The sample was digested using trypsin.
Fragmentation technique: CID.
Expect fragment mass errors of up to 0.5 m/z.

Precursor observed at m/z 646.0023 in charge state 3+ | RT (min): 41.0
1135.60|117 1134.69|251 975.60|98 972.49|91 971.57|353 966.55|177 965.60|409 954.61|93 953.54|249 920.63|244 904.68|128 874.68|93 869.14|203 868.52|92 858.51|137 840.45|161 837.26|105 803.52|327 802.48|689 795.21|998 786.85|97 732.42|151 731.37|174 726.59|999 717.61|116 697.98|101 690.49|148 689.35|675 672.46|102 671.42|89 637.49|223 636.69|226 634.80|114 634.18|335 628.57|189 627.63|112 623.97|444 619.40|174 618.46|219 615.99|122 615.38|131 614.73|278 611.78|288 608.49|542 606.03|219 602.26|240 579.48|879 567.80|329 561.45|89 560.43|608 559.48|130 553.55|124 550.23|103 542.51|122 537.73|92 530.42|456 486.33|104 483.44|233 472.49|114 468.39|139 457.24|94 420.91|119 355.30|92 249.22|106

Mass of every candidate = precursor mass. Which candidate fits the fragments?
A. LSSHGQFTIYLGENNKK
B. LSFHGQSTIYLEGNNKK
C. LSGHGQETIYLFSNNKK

Answer B: LSFHGQSTIYLEGNNKK. b and y ions with a match: 12 for A, 18 for B and 4 for C.

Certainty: 99%
Fragment assignments:
- y13++, 726.59
- y14++, 795.21
- y15+++, 579.48
- y7, 802.48
- y6, 689.35
- y5, 560.43
- y16+++, 608.49
- y14+++, 530.42
- y8, 965.60
- b9, 971.57
- y11++, 634.18
- b10++, 567.80
- y7 isotope, 803.52
- b10, 1134.69
- b9-H2O, 953.54
- y8++, 483.44
- y8 isotope, 966.55
- b8-H2O, 840.45
- y6 isotope, 690.49
- b8, 858.51
- b11-H2O++, 615.38
- b8-H2O++, 420.91
- b10 isotope, 1135.60
- b13++ or y13-H2O++, 717.61
- b9++ or y4-NH3, 486.33
- y12++, 697.98
- b9-H2O isotope, 954.61
- y15++, 868.52
- b9 isotope, 972.49
- y6-H2O, 671.42
- y5 isotope, 561.45